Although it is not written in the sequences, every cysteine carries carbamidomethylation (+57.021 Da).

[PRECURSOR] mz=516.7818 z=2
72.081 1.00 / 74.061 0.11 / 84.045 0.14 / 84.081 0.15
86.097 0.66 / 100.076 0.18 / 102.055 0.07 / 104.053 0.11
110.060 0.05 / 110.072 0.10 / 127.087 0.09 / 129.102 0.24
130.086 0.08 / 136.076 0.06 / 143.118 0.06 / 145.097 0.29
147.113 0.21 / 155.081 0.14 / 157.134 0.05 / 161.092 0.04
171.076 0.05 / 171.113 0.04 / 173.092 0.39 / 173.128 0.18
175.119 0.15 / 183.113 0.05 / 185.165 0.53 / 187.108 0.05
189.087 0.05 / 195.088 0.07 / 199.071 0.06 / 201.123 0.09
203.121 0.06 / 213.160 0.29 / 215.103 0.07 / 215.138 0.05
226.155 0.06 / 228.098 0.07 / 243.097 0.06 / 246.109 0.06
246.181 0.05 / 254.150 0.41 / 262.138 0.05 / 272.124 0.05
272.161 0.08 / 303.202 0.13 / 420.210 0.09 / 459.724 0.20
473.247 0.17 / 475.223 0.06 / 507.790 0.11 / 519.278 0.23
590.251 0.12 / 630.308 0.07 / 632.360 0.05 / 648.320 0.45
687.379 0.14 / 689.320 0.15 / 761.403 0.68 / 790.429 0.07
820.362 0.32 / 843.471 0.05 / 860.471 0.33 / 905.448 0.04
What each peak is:
- imm(V), 72.08
- imm(T), 74.06
- imm(E-H2O), 84.05
- imm(K-NH3), 84.08
- imm(L/I), 86.10
- imm(E), 102.06
- y1-H2O, 129.10
- y1-NH3, 130.09
- a2, 145.10
- y1, 147.11
- b2-H2O, 155.08
- b2, 173.09
- internal TV-CO, 173.13
- internal TV-H2O, 183.11
- internal VL-CO, 185.17
- internal TV, 201.12
- internal VL, 213.16
- y2, 246.18
- b3-H2O, 254.15
- b3, 272.16
- y3, 303.20
- y5, 519.28
- y6-H2O, 630.31
- y6, 648.32
- y7, 761.40
- y8, 860.47
Best hit: ATVLESEGVK
Confidence: high
Lower-ranked matches: none found
Precursor mass error: -0.8 ppm; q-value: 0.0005; Observed mass: 1031.549 Da; Residues whose order the peaks leave open: A1-T2, S6-E7

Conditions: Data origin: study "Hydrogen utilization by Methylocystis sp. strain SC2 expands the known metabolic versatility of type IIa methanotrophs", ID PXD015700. Sample origin: Methylocystis hydrogenophila. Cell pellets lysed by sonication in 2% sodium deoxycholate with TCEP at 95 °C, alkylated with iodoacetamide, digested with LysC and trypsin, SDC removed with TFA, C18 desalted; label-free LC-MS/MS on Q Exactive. Sample details: strain: SC2; material: cells. Cleaved with trypsin. Recorded on Q Exactive.